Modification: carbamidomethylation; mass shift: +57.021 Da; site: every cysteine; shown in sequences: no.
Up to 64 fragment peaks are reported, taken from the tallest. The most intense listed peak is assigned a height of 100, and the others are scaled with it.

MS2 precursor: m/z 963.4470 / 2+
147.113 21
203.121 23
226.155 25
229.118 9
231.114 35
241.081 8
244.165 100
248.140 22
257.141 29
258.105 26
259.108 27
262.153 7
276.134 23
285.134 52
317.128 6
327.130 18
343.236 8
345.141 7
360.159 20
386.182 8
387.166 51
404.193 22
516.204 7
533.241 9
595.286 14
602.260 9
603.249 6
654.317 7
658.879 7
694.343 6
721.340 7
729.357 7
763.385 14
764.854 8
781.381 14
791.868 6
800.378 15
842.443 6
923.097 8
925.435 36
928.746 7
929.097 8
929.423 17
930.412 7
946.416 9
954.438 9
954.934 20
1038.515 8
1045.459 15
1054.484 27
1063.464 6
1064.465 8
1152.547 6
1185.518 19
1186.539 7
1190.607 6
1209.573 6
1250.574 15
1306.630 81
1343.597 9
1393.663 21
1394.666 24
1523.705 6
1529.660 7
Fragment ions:
mz,ion
244.165,y(2)
1306.630,y(12)
387.166,b(3)-NH3
259.108,b(2)-NH3
226.155,y(2)-H2O
1394.666,y(13) M+1
276.134,b(2)
404.193,b(3)
248.140,a(2)
1393.663,y(13)
147.113,y(1)
954.934,precursor-NH3 2+
327.130,int(QES-H2O)
763.385,y(7)
954.438,precursor-H2O 2+
602.260,b(5)-H2O
533.241,b(4)
386.182,b(3)-H2O
343.236,y(3)
1038.515,y(9)
345.141,int(QES)
516.204,b(4)-NH3
1152.547,y(10)
317.128,int(QGM)
1209.573,y(11)
Peptide call: QFQESPGNFQGMMTVPK [high, 99%]
Chemical formula: C84H128N22O26S2
Monoisotopic mass: 1924.8812 Da
Precursor error: -0.9 ppm
Cleavages seen: 11 of 16
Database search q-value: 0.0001
Species: Nematostella vectensis
Precursor neutral mass: 1924.879 Da

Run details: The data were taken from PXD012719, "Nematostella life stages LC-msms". The sample analysed here came from Nematostella vectensis. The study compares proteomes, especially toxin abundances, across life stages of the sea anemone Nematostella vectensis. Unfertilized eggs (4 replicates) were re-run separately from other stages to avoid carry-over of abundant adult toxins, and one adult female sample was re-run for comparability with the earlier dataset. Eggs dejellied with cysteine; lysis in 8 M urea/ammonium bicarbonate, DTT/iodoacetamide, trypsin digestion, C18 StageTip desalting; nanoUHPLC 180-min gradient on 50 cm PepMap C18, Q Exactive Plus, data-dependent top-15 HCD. Enzyme: trypsin. Fragmentation technique: HCD.